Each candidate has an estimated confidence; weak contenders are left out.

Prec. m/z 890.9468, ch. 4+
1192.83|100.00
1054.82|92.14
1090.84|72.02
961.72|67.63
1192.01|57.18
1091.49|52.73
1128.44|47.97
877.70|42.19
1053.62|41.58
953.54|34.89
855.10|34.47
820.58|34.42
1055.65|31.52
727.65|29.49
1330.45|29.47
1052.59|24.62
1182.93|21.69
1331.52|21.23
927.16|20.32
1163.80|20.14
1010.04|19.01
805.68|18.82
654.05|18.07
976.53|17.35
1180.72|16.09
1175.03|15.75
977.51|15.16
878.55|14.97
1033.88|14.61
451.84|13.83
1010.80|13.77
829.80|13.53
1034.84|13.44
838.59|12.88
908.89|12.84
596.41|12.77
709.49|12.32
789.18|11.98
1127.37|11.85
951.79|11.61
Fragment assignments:
596.41: y5
709.49: y6
838.59: y7
953.54: y8
1052.59: y9
1180.72: y10
805.68: y13 2+
855.10: y14 2+
961.72: y16 2+
1054.82: y17 2+
1128.44: y18 2+
1163.80: y19 2+
1192.01: y20 2+
1330.45: y22 2+
1010.04: y25 3+
1090.84: y27 3+
451.84: b7 2+
654.05: b11 2+
727.65: b12 2+
820.58: b13 2+
877.70: b14 2+
927.16: b15 2+
976.53: b16 2+
1033.88: b17 2+
908.89: b22 3+
951.79: b23 3+
Top candidate: YQNKRPDYIGAFWNVVNWEKVDELYNATK
Chance of being right: 0.99
Competing matches: nothing close
Mods: none
Bond coverage: 18 of 28
Organism: Staphylococcus aureus
Measured neutral mass: 3559.758 Da
Residues whose order the peaks leave open: Y1-Q2, N3-K4, R5-D7, Y8-I9, W18-E19, Y25-K29

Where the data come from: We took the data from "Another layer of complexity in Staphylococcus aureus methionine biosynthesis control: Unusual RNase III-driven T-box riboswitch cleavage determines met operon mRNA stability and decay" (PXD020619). Sample species: Staphylococcus aureus subsp. aureus str. Newman. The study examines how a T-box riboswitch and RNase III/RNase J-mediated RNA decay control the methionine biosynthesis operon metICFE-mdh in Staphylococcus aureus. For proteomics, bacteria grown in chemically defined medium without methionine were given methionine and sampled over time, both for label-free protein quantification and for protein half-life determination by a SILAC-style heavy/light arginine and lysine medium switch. Cleavage enzyme: trypsin. Which fragmentation method? CID. Expect fragment mass errors of up to 0.5 m/z.